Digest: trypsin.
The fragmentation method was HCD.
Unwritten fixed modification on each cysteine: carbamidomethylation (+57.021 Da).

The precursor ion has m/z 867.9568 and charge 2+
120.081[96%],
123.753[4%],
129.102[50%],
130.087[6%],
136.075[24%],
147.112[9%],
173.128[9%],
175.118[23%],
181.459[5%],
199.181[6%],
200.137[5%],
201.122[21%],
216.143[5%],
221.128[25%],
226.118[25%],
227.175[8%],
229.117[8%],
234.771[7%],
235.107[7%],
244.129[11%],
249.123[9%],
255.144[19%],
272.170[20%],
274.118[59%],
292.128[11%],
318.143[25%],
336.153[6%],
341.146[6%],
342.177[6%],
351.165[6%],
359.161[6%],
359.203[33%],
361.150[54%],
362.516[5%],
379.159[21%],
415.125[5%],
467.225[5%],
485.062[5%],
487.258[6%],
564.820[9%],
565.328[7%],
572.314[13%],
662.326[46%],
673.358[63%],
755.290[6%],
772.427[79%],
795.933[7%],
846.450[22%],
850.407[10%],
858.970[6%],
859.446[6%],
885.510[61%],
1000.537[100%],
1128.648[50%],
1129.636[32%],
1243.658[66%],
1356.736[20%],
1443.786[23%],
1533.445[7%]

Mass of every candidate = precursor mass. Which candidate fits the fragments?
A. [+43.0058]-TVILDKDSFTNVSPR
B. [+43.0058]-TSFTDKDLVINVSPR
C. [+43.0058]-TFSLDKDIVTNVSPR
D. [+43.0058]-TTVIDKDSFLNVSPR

(C)

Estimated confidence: confident
Matched peaks: 1000.537 -> y9+, 120.081 -> F immonium, 772.427 -> y7+, 1243.658 -> y11+, 673.358 -> y6+, 885.510 -> y8+, 274.118 -> b2-H2O+, 361.150 -> b3-H2O+, 1128.648 -> y10+, 359.203 -> y3+, 1443.786 -> y13+, 175.118 -> y1+, 379.159 -> b3+, 201.122 -> int SL, 272.170 -> y2+, 1356.736 -> y12+, 255.144 -> y2-NH3+, 572.314 -> y5+, 292.128 -> b2+, 244.129 -> int DK, 173.128 -> int SL-CO, 564.820 -> y10++, 229.117 -> int LD, 235.107 -> int FS, 795.933 -> y14++, 351.165 -> a3+, 859.446 -> prec-NH3++, 342.177 -> y3-NH3+